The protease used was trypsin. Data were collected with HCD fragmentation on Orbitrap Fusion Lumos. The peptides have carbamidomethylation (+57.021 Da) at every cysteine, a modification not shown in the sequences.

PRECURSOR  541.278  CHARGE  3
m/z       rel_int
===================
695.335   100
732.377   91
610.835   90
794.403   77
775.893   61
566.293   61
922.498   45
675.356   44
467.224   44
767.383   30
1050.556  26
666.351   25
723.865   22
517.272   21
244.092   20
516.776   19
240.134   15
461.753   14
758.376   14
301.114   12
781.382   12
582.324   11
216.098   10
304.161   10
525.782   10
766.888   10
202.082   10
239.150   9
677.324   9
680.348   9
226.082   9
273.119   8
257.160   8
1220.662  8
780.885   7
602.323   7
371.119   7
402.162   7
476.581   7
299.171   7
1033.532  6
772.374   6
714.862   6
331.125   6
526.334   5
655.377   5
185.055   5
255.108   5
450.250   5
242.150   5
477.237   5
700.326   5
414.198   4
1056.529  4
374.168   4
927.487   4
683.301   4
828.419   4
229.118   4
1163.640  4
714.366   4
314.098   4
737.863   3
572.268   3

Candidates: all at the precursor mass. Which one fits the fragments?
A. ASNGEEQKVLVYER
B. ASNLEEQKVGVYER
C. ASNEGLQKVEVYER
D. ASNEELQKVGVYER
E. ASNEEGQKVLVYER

C, peptide ASNEGLQKVEVYER. Tally of matched b and y ions: 10 for A, 8 for B, 23 for C, 11 for D and 11 for E.

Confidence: 99%
Assignments: 304.161 = y(2) | 467.224 = y(3) | 566.293 = y(4) | 695.335 = y(5) | 794.403 = y(6) | 922.498 = y(7) | 461.753 = y(7)(2+) | 1050.556 = y(8) | 525.782 = y(8)(2+) | 1163.640 = y(9) | 582.324 = y(9)(2+) | 1220.662 = y(10) | 610.835 = y(10)(2+) | 675.356 = y(11)(2+) | 732.377 = y(12)(2+) | 775.893 = y(13)(2+) | 273.119 = b(3) | 402.162 = b(4) | 572.268 = b(6) | 700.326 = b(7) | 828.419 = b(8) | 927.487 = b(9) | 1056.529 = b(10) | 677.324 = y(5)-H2O | 1033.532 = y(8)-NH3 | 516.776 = y(8)-H2O(2+) | 517.272 = y(8)-NH3(2+) | 602.323 = y(10)-NH3(2+) | 666.351 = y(11)-H2O(2+) | 723.865 = y(12)-NH3(2+) | 766.888 = y(13)-H2O(2+) | 767.383 = y(13)-NH3(2+) | 255.108 = b(3)-H2O | 683.301 = b(7)-NH3 | 374.168 = a(4) | 202.082 = internal SN | 216.098 = internal NE-CO | 226.082 = internal NE-H2O | 229.118 = internal VE | 242.150 = internal LQ | 244.092 = internal NE | 257.160 = internal QK | 299.171 = internal GLQ | 301.114 = internal NEG | 331.125 = internal SNE | 414.198 = internal NEGL